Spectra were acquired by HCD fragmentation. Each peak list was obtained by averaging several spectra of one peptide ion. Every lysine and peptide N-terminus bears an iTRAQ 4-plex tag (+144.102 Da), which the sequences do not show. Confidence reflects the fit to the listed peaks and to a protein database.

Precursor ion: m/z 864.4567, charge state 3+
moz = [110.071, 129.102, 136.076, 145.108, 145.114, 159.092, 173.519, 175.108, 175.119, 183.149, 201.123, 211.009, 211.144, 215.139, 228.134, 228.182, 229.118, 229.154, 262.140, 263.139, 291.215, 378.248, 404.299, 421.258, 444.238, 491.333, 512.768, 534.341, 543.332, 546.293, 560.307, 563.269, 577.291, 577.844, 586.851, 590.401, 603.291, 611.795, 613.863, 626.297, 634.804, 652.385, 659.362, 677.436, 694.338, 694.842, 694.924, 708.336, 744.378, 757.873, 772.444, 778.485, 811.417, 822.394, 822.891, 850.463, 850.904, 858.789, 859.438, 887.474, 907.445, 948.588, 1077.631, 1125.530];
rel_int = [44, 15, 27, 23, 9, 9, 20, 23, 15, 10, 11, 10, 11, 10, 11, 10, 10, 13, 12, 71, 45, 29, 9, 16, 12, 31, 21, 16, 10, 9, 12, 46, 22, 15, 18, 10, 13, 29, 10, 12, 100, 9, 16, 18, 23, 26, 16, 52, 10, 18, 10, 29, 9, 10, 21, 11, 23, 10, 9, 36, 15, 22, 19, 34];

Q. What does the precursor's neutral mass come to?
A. 2590.348 Da; that is (m/z − 1.00728) times 3.

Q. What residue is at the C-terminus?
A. It is lysine (K).

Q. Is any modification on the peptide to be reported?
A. None to report.

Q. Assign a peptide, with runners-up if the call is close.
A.
1. RGATEIDHEDFVEGITSVLSK | 99%

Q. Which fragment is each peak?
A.
mz,ion
110.071,immonium H
145.108,whole tag
201.123,internal-LS
215.139,b3++
229.118,internal-ID
291.215,y1
378.248,y2
444.238,b7++
491.333,y3
512.768,b8++
577.291,b9++
590.401,y4
626.297,b10-NH3++
634.804,b10++
659.362,b5
677.436,y5
708.336,b11++
757.873,b12++
772.444,b6
778.485,y6
822.394,b13++
850.904,b14++
858.789,parent-NH3+++
887.474,b7
907.445,b15++
948.588,y8
1077.631,y9

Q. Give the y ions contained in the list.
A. y1, y2, y3, y4, y5, y6, y8 and y9.

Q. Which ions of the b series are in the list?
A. b3, b5, b6, b7, b8, b9, b10, b11, b12, b13, b14 and b15.

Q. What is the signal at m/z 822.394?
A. That peak, m/z 822.394, is b13++: the first 13 residues (RGATEIDHEDFVE), charge 2+.